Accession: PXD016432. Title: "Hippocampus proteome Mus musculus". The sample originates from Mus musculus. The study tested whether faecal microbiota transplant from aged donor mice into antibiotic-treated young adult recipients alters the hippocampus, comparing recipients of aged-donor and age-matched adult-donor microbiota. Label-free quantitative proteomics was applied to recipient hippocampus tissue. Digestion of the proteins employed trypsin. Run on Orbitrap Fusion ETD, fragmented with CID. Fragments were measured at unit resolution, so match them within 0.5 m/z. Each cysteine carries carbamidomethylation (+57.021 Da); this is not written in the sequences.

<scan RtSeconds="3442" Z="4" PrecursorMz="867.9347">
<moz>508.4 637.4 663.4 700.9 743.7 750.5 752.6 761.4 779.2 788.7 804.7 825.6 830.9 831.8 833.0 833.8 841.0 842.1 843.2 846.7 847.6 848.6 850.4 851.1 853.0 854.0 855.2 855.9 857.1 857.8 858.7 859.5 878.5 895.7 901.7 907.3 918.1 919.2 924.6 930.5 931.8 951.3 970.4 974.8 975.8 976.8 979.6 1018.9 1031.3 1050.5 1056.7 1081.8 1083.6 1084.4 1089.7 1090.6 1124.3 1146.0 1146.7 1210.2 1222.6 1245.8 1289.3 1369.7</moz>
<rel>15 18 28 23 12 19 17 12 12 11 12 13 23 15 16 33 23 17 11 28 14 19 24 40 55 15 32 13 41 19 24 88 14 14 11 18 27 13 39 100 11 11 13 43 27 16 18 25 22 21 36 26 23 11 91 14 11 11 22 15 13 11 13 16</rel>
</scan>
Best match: (carb)-CVIKHPNGTQETILLNHTFNETQIEWFR (65%) or CVIK(carb)HPNGTQETILLNHTFNETQIEWFR (15%)
Positional isomers that this scan does not fully resolve.
Observed mass: 3467.710 Da
Fragment annotation under the best match: 508.4 is y3; 637.4 is y4; 750.5 is y5; 878.5 is y6; 979.6 is y7; 1222.6 is y9; 1369.7 is y10; 918.1 is y14 2+; 974.8 is y15 2+; 1031.3 is y16 2+; 1081.8 is y17 2+; 1146.0 is y18 2+; 1210.2 is y19 2+; 841.0 is y20 3+; 1289.3 is y21 2+; 930.5 is y23 3+; 1089.7 is y27 3+; 931.8 is b16 2+; 1124.3 is b19 2+; 1245.8 is b21 2+; 663.4 is b5-H2O; 761.4 is b6-NH3 or b13 2+; 1050.5 is b9 or b18 2+